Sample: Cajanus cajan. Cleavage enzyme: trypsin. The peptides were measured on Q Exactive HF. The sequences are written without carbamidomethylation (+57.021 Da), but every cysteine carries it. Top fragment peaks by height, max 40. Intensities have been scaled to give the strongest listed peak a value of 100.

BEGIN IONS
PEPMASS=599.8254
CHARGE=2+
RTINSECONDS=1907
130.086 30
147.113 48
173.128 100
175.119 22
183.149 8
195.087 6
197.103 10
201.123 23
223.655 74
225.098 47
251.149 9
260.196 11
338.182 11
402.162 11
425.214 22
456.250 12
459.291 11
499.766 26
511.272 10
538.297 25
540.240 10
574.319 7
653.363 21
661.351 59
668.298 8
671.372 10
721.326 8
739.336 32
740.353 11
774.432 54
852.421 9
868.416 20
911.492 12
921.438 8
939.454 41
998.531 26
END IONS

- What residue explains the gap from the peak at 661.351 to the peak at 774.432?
  The observed gap, 113.081, agrees with the residue mass of leucine or isoleucine (L/I), 113.084.

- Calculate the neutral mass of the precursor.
  Take the m/z, subtract 1.00728, multiply what remains by 2, and you get 1197.636 Da.

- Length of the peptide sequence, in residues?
  Residues: 11.

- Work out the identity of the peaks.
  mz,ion
147.113,y(1) +K
260.196,y(2) +I
459.291,y(4) +QA
574.319,y(5) +D
661.351,y(6) +S
774.432,y(7) +L
911.492,y(8) +H
456.250,y(8)(2+)
998.531,y(9) +S
499.766,y(9)(2+)
201.123,b(2) +TV
425.214,b(4) +SH
538.297,b(5) +L
740.353,b(7) +SD
868.416,b(8) +Q
939.454,b(9) +A
130.086,y(1)-17
921.438,b(9)-18
173.128,a(2)
197.103,int SH-28
225.098,int SH
251.149,int HL
338.182,int SHL
402.162,int SDQA

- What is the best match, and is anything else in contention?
  TVSHLSDQAIK (confident)

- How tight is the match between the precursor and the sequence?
  Calculated m/z 599.8250 implies an error of +0.7 ppm.

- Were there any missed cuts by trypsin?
  None.

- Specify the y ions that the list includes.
  y1, y2, y4, y5, y6, y7, y8 and y9.